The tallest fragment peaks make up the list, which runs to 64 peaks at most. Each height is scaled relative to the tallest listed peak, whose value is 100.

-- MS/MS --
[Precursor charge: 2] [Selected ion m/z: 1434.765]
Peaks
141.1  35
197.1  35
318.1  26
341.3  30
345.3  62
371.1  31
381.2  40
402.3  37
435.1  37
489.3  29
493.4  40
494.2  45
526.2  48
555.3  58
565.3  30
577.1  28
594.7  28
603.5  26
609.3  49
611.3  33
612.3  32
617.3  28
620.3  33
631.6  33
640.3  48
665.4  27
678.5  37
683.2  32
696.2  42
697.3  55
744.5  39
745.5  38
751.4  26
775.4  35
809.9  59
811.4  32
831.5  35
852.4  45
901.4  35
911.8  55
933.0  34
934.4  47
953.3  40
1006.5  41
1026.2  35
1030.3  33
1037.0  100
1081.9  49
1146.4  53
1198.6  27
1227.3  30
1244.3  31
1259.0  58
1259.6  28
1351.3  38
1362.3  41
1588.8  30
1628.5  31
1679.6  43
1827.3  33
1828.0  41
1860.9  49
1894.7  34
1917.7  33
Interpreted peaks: 631.6 y6 | 744.5 y7 | 1146.4 y11 | 1259.6 y12 | 1828.0 y17 | 640.3 b7-H2O | 697.3 b8-H2O
Suggested sequence: ALDIGSTGVQVPQIETISDAEIVVQSAK, about even
Neutral mass: 2867.515 Da

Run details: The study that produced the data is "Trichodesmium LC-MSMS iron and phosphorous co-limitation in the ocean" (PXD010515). Sample source (organism): Trichodesmium erythraeum IMS101. Experimental condition: strain: IMS101. Enzymatic digestion was performed using trypsin. These spectra were measured on Orbitrap Fusion. Low-resolution MS/MS; allow 0.5 m/z on fragment masses.